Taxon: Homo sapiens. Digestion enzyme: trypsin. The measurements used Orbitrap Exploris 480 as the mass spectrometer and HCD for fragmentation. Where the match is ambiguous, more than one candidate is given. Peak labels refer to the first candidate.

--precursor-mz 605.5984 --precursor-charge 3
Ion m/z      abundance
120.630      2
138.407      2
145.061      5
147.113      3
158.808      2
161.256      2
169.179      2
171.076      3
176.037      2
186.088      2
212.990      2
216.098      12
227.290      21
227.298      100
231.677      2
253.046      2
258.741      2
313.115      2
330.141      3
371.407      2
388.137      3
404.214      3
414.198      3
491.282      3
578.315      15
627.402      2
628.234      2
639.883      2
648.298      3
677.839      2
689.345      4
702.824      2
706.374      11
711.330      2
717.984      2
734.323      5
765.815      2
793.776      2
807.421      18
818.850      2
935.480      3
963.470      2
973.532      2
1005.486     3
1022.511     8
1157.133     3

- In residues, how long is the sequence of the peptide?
  A total of 19 residues.

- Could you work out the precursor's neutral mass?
  Applying (m/z − 1.00728) × 3 yields 1813.773 Da.

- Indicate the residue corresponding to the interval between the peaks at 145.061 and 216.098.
  Delta = 71.037; match: alanine (A) (residue mass 71.037).

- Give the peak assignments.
  b2: 145.06
y1: 147.11
b3: 216.10
b4-NH3: 313.12
b4: 330.14
y8++: 404.21
y5: 491.28
y6: 578.32
b8-H2O: 628.23
y13-H2O++: 648.30
y7-NH3: 689.35
y7: 706.37
y15-H2O++: 734.32
y8: 807.42
y9: 935.48
y10-NH3: 1005.49
y10: 1022.51

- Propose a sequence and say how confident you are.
  SGANGDGSM(ox)SQTQSGSTVK
ID confidence: 99%

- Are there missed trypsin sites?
  Zero missed sites.

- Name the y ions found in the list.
  y1, y5, y6, y7, y8, y9 and y10.